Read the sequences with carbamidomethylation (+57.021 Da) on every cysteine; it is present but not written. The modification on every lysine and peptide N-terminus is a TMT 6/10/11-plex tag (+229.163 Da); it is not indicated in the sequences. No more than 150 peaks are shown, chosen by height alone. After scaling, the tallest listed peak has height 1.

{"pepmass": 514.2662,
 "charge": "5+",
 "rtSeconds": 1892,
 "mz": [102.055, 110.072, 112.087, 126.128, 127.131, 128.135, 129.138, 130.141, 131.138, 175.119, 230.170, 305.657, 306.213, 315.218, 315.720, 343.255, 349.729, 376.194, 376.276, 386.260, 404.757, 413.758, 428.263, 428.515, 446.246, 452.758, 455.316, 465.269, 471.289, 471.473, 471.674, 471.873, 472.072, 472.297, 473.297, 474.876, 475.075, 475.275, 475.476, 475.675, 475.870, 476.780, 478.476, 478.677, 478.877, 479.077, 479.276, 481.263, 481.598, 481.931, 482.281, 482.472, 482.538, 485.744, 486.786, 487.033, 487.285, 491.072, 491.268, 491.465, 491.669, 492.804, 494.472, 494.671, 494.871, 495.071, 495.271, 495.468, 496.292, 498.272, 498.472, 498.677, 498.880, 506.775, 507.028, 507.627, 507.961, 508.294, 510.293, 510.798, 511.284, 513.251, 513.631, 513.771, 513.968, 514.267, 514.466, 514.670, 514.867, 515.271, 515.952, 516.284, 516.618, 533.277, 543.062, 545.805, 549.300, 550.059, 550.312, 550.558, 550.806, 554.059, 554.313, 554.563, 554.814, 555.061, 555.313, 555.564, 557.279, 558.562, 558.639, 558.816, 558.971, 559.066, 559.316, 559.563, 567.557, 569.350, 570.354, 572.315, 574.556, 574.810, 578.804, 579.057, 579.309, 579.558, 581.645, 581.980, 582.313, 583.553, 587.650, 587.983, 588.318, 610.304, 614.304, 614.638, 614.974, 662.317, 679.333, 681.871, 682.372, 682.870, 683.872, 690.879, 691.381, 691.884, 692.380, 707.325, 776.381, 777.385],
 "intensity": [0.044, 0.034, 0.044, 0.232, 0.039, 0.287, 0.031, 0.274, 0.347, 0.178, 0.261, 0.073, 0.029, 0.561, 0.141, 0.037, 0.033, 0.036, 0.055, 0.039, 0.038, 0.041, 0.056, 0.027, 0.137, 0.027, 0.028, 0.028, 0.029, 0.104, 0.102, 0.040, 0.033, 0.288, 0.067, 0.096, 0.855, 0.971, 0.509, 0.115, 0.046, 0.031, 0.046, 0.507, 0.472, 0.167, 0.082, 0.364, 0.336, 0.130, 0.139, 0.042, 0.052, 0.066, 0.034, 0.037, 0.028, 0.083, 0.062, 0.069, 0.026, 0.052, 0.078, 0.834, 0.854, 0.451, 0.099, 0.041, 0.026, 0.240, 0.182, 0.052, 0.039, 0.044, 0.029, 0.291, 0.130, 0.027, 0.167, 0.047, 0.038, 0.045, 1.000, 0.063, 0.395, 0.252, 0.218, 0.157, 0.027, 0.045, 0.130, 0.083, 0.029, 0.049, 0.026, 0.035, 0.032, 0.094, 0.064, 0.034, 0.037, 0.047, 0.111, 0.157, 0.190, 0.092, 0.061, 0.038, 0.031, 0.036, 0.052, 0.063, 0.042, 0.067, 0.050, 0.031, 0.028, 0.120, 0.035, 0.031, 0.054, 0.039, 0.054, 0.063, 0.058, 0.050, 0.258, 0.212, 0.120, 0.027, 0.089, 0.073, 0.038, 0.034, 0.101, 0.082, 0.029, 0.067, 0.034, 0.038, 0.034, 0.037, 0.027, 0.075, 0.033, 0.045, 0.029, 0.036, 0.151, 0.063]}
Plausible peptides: {"TDSEKPFRGS(ph)QS(ph)PKR": 0.99}
Molecular formula: C96[13C]12H180N27[15N]3O37P2
Monoisotopic mass: 2566.2915 Da
Protein: Thyroid hormone receptor-associated protein 3 (Thrap3, Q569Z6)
Residues: 394-408
Precursor neutral mass: 2566.295 Da
Order taken from the database: T1-D2, F7-S12, P13-K14
Assigned peaks:
| m/z | ion |
|---|---|
| 102.055 | immonium E |
| 112.087 | immonium R-NH3 |
| 126.128 | tag reporter |
| 127.131 | tag reporter |
| 128.135 | tag reporter |
| 129.138 | tag reporter |
| 130.141 | tag reporter |
| 131.138 | tag reporter |
| 175.119 | y1+ |
| 230.170 | tag ion |
| 315.218 | y3++ |
| 315.720 | y3++ 13C |
| 349.729 | y4-H3PO4++ |
| 413.758 | y5-H3PO4++ |
| 446.246 | b2+ |
| 494.671 | precursor-H3PO4^5 |
| 494.871 | precursor-H3PO4^5 13C |
| 495.071 | precursor-H3PO4^5 13C2 |
| 495.271 | precursor-H3PO4^5 13C3 |
| 510.293 | b5++ |
| 510.798 | b5++ 13C |
| 514.267 | precursor^5 |
| 514.466 | precursor^5 13C |
| 514.670 | precursor^5 13C2 |
| 514.867 | precursor^5 13C3 |
| 533.277 | b3+ |
| 558.816 | b6++ |
| 559.316 | b6++ 13C |
| 662.317 | b4+ |

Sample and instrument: This sample is of Mus musculus origin. Sample details: material: liver; extract: phosphopeptides (IMAC enrichment). Proteins were digested with trypsin. Spectra were recorded on Q Exactive Plus using HCD fragmentation.